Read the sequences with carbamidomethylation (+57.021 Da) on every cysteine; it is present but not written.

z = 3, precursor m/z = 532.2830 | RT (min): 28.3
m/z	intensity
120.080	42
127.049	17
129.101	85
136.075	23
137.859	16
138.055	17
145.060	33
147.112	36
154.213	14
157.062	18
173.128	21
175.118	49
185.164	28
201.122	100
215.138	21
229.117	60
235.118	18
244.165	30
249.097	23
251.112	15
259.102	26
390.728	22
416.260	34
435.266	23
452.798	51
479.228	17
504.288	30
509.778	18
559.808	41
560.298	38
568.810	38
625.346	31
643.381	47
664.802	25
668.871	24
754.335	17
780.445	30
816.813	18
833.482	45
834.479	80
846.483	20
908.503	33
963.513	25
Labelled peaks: [(175.118, "y1 +R"), (416.260, "y3 +LQ"), (643.381, "y5 +NI"), (780.445, "y6 +H"), (390.728, "y6²⁺"), (908.503, "y7 +Q"), (504.288, "y8²⁺ +V"), (568.810, "y9²⁺ +E"), (625.346, "y10²⁺ +L"), (668.871, "y11²⁺ +S"), (145.060, "b2 +SG"), (259.102, "b3 +N"), (559.808, "y9-H2O²⁺"), (560.298, "y9-NH3²⁺"), (127.049, "b2-H2O")]
Potential peptides:
1. SGNSLEVQHNILQR 0.99
PTMs: none | Chemical formula: C66H111N23O23 | Monoisotopic mass: 1593.8223 Da | Precursor error: +3.0 ppm | Explained intensity: 35% | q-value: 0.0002 | Protein: UDENN domain-containing protein (CELE_F53H1.3, O45074) | Position in protein: 369-382 | Species: Caenorhabditis elegans | Precursor neutral mass: 1593.827 Da

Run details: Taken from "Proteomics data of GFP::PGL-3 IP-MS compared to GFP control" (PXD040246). The sample was taken from Caenorhabditis elegans. Sample details: material: embryos; treatment: heat stress (26 °C); extract: GFP-Trap immunoprecipitation. For digestion, trypsin was used. Run on Orbitrap Exploris 480, fragmented with HCD.